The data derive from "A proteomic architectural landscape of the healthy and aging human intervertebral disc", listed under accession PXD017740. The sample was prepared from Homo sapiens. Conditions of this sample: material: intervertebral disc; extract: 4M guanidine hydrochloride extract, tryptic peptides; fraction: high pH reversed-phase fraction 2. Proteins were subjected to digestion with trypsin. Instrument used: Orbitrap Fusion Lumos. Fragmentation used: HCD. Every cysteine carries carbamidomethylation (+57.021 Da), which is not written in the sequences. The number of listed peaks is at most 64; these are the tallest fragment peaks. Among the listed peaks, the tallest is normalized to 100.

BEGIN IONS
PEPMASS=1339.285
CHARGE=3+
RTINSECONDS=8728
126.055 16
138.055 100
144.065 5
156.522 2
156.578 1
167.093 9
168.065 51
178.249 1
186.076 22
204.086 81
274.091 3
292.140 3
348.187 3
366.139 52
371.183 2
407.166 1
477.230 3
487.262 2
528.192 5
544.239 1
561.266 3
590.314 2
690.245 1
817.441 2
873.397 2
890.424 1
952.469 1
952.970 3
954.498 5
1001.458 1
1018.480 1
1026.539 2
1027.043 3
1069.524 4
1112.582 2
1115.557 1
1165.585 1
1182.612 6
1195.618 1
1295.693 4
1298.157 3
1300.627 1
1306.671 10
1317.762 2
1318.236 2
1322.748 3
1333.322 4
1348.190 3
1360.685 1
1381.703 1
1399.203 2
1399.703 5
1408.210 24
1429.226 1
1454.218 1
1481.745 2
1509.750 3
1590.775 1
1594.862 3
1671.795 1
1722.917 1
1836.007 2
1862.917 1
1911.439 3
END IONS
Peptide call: AFENVTDLQWLILDHNLLENSK plus an N-glycan near 1404 Da; its composition is open (confidence 90%)
Observed mass: 4014.833 Da
Assignments: HexNAc fragment = 138.055, HexNAc fragment = 144.065, HexNAc-2H2O = 168.065, HexNAc-H2O = 186.076, HexNAc = 204.086, y3 = 348.187, HexHexNAc = 366.139, y4 = 477.230, Hex2HexNAc = 528.192, b5-NH3 = 544.239, b5 = 561.266, y5 = 590.314, y7 = 817.441, b8-NH3 = 873.397, b8 = 890.424, y8 = 954.498, b9-NH3 = 1001.458, b9 = 1018.480, y17++ = 1026.539, y17++ M+1 = 1027.043, y9 = 1069.524, y10-NH3 = 1165.585, y10 = 1182.612, y11 = 1295.693, b11-NH3 = 1300.627, Y0++ = 1306.671, Y1++ = 1408.210, Y2++ = 1509.750, Y3++ = 1590.775, y13 = 1594.862, Y4++ = 1671.795, y14 = 1722.917, y15 = 1836.007